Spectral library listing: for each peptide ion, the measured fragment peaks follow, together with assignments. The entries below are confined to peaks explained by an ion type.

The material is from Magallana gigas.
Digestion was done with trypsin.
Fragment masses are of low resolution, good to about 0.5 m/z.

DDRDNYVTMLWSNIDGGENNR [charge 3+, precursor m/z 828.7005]
589.3/0.134 <y5>
612.4/0.163 <b10^2+>
631.4/0.108 <y11^2+>
646.3/0.357 <y6>
647.4/0.135 <y6 isotope>
705.5/0.255 <b11^2+>
749.0/0.164 <b12^2+>
761.3/0.770 <y7>
779.4/0.120 <b6>
804.1/0.166 <y14^2+>
806.0/0.190 <b13^2+>
862.6/1.000 <b14^2+>
874.4/0.177 <y8>
878.4/0.154 <b7>
919.9/0.337 <b15^2+>
988.5/0.252 <y9>
989.5/0.121 <y9 isotope>
1041.6/0.322 <b18^2+>
1075.3/0.306 <y10>
1076.5/0.119 <y10 isotope>
1098.6/0.101 <b19^2+>
1110.5/0.174 <b9>
1223.5/0.238 <b10>
1224.6/0.120 <b10 isotope>
How sure: almost certain